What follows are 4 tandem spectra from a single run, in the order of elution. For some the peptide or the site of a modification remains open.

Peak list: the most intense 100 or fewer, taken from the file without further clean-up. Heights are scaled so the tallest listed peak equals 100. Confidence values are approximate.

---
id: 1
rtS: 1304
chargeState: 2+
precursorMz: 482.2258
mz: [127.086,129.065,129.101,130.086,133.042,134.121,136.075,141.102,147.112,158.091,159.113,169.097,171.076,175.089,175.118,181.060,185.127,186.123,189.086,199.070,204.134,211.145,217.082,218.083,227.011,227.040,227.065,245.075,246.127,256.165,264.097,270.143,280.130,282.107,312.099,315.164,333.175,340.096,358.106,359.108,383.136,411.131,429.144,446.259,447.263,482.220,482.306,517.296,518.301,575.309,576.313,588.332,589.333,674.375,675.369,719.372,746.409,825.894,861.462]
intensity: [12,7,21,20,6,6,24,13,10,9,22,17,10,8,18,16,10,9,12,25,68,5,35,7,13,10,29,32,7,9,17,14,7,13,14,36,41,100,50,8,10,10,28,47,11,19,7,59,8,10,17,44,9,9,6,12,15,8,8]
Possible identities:
  EDMAALE(cam)K [70%]
Fragment matches:
y1-H2O 129.101
y1-NH3 130.086
y1 147.112
internal AL 185.127
a2 217.082
a2 isotope 218.083
b2-H2O 227.065
b2 245.075
internal AAL 256.165
y2-H2O 315.164
y2 333.175
b3-H2O 358.106
b3-H2O isotope 359.108
b4-H2O 429.144
y3 446.259
y3 isotope 447.263
precursor²⁺ 482.220
y4 517.296
y4 isotope 518.301
y5 588.332
y5 isotope 589.333
y6 719.372

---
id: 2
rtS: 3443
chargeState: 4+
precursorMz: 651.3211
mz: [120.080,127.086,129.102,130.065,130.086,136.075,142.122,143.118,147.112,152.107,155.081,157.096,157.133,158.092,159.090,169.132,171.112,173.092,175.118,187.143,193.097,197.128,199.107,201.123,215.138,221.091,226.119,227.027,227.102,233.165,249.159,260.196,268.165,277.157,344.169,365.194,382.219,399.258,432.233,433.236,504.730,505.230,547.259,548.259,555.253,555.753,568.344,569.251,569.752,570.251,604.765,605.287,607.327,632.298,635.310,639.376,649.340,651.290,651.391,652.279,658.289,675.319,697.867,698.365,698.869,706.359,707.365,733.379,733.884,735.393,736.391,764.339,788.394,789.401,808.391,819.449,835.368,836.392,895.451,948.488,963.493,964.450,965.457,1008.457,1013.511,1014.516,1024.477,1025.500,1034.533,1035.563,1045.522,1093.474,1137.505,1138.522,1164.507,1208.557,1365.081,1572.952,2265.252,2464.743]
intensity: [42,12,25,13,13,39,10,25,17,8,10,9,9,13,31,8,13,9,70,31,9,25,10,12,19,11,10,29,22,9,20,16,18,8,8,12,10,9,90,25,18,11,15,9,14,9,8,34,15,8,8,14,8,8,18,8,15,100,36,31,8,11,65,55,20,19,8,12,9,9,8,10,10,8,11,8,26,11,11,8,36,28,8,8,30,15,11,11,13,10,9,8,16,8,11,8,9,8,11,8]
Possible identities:
  LTAIIEEAEEAPGARPQLQDAWR, carrying a potassium ion in place of a proton (+37.956 Da) at an undetermined site [90%]
Fragment matches:
y1-NH3 158.092
imm. W 159.090
y1 175.118
a2 187.143
b2-H2O 197.128
b2 215.138
internal APG 226.119
b3-H2O 268.165
y2-NH3 344.169
internal RPQ 382.219
b4 399.258
y3 432.233
y3 isotope 433.236
y4 547.259
y4 isotope 548.259
internal PGARPQ 607.327
y11²⁺ 649.340
y5-NH3 658.289
y5 675.319
y12²⁺ 697.867
y12²⁺ isotope 698.365
y12²⁺ 2nd isotope 698.869
y13²⁺ 733.379
y13²⁺ isotope 733.884
y6 788.394
y6 isotope 789.401
b9 1008.457
y8 1013.511
y8 isotope 1014.516
b10 1137.505

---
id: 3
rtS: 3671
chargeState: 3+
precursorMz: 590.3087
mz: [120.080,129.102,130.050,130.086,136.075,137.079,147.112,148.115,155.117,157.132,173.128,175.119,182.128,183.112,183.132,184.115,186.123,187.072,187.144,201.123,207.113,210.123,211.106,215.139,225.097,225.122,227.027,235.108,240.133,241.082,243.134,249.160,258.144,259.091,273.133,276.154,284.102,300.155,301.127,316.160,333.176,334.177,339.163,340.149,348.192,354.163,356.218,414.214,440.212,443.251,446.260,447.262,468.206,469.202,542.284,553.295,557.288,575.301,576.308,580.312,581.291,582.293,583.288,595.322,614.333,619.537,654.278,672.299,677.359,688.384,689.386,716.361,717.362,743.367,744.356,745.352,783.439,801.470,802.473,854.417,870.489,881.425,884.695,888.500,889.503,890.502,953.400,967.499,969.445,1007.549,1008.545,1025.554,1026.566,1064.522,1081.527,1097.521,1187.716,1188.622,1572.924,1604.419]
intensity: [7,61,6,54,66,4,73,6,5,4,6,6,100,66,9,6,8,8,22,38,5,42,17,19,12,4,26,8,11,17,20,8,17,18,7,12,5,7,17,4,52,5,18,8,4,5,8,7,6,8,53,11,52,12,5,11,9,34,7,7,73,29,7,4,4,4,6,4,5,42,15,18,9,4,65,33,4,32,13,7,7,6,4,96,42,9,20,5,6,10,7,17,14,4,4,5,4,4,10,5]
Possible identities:
  QVEE(-h2o)LYHSLLELGEK [70%]
  QVE(-h2o)ELYHSLLELGEK [15%]
The peaks do not settle the modification site.
Fragment matches (top candidate):
y1-H2O 129.102
y1-NH3 130.086
imm. Y 136.075
imm. Y isotope 137.079
y1 147.112
y1 isotope 148.115
internal SL-CO 173.128
internal SL-H2O 183.112
internal SL-H2O isotope 184.115
internal GE 187.072
internal SL 201.123
internal E(-h2o)L-H2O 207.113
b2-H2O 210.123
b2-NH3 211.106
internal LE-CO 215.139
internal HS 225.097
internal E(-h2o)L 225.122
internal EE(-h2o) 241.082
internal LE 243.134
y2-H2O 258.144
internal YH-CO 273.133
y2 276.154
internal ELG 300.155
internal YH 301.127
y3 333.176
y3 isotope 334.177
b3-H2O 339.163
b3-NH3 340.149
internal EE(-h2o)L 354.163
internal LLE 356.218
internal LYH 414.214
a4 440.212
internal SLLE 443.251
y4 446.260
y4 isotope 447.262
b4 468.206
a5 553.295
y5-H2O 557.288
y5 575.301
y5 isotope 576.308
b5 581.291
b5 isotope 582.293
y6 688.384
y6 isotope 689.386
a6 716.361
a6 isotope 717.362
b6 744.356
b6 isotope 745.352
y7 801.470
y7 isotope 802.473
y8-H2O 870.489
y8 888.500
y8 isotope 889.503
y8 2nd isotope 890.502
y9-H2O 1007.549
y9-H2O isotope 1008.545
y9 1025.554
y9 isotope 1026.566
b9 1081.527
y10 1188.622

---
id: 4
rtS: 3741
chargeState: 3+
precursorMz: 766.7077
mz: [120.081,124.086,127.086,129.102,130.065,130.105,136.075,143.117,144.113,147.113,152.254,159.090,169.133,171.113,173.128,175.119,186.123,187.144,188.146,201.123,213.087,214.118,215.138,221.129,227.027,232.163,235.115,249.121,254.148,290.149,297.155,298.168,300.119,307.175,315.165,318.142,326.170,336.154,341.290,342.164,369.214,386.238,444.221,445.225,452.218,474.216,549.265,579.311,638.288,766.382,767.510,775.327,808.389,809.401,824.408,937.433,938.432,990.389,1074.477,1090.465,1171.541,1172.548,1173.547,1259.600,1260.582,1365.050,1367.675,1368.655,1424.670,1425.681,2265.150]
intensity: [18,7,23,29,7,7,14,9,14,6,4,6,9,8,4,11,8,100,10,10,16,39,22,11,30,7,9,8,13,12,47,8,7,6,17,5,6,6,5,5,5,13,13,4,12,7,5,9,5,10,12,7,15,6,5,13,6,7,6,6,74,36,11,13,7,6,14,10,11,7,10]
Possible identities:
  (carb)-AVTFSPDLGPVPHEGLGEYNR [90%]
Fragment matches:
imm. F 120.081
imm. Y 136.075
y1 175.119
a2 186.123
b2 214.118
internal GPV 254.148
b3-H2O 297.155
internal SPD 300.119
b3 315.165
internal TFS-H2O 318.142
internal PDL 326.170
internal TFS 336.154
b4-H2O 444.221
b4-H2O isotope 445.225
y3 452.218
b5 549.265
internal PDLGPV 579.311
y5 638.288
y7 808.389
y8 937.433
y8 isotope 938.432
y9 1074.477
y10 1171.541
y10 isotope 1172.548
y10 2nd isotope 1173.547
y12 1367.675
y13 1424.670
y13 isotope 1425.681

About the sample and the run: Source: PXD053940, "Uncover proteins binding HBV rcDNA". Species: Homo sapiens. The sample: strain: HepG2-NTCP-K7; material: cell extract; time: 5 min; extract: streptavidin bead pull-down, urea elution. Cleaved with trypsin. The fragmentation method was HCD, and the measurements were made on Orbitrap Exploris 480.